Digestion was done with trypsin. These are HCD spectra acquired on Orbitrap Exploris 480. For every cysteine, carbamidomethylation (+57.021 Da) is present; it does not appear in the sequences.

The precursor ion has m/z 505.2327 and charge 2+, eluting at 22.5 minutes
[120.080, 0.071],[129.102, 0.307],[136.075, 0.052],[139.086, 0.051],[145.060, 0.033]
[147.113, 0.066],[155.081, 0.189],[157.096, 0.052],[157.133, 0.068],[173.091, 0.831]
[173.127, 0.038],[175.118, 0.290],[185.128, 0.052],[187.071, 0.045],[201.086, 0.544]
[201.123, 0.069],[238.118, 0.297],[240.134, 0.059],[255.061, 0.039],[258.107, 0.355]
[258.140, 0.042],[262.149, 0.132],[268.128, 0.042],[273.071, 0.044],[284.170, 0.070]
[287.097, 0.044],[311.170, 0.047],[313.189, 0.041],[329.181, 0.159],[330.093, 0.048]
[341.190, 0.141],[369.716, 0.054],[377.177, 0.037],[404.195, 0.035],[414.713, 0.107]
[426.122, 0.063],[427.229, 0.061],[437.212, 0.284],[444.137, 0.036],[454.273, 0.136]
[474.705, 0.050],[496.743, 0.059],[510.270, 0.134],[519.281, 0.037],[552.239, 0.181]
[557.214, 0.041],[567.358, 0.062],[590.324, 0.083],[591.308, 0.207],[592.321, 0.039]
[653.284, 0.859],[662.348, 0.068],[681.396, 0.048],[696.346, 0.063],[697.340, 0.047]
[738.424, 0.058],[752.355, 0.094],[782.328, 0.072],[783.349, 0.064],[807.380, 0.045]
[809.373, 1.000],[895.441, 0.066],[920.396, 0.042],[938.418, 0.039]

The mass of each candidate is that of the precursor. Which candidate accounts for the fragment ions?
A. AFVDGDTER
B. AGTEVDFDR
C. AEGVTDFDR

C - AEGVTDFDR. A count of matched b and y ions gives 2 for A, 4 for B and 9 for C.

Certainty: 0.99
Assignments:
  120.080 imm(F)
  129.102 internal-GV-CO
  157.096 internal-GV
  173.091 a2
  173.127 internal-VT-CO
  175.118 y1
  187.071 internal-EG
  201.086 b2
  201.123 internal-VT
  258.107 b3
  437.212 y3
  552.239 y4
  653.284 y5
  752.355 y6
  809.373 y7
  938.418 y8